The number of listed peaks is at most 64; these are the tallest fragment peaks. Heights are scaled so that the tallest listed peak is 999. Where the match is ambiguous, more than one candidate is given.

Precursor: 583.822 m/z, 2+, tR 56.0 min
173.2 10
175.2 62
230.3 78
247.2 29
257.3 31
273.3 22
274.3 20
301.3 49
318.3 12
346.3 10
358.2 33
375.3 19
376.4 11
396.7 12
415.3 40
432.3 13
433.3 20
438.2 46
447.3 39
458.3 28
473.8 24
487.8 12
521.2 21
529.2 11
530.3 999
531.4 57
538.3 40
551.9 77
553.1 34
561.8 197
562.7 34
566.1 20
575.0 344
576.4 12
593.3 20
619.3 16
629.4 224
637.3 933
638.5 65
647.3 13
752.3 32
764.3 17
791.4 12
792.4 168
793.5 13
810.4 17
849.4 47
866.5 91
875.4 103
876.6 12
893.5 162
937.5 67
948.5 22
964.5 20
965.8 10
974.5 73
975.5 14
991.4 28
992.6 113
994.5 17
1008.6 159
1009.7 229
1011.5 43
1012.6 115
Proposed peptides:
  [TMT6plex]-ANDVYTVR: confident, 99%
Modified residues: a TMT 6/10/11-plex tag on the N-terminus
Formula: C48[13C]4H84N13[15N]O16
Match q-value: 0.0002
Source protein: Dipeptidyl aminopeptidase B (PAPYR_5203, A0ABQ8UI67)
Position in protein: 214-221
Interpreted peaks: {"175.2": "y1", "257.3": "y2-NH3", "273.3": "a1", "301.3": "b1", "358.2": "y3-NH3", "375.3": "y3", "415.3": "b2", "521.2": "y4-NH3", "530.3": "b3", "531.4": "b3 isotope", "538.3": "y4", "575.0": "precursor-H2O 2+", "629.4": "b4", "637.3": "y5", "638.5": "y5 isotope", "792.4": "b5", "793.5": "b5 isotope", "849.4": "y7-NH3", "866.5": "y7", "875.4": "b6-H2O", "876.6": "b6-H2O isotope", "893.5": "b6", "974.5": "b7-H2O", "992.6": "b7"}

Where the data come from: Organism(s): Paratrimastix pyriformis. Sample conditions: material: cells; tmt channels: differential centrifugation subcellular fractions (LOPIT). Digestion of the proteins employed trypsin. Fragmentation by CID; spectra measured on Orbitrap Fusion. Low-resolution MS/MS; allow 0.5 m/z on fragment masses.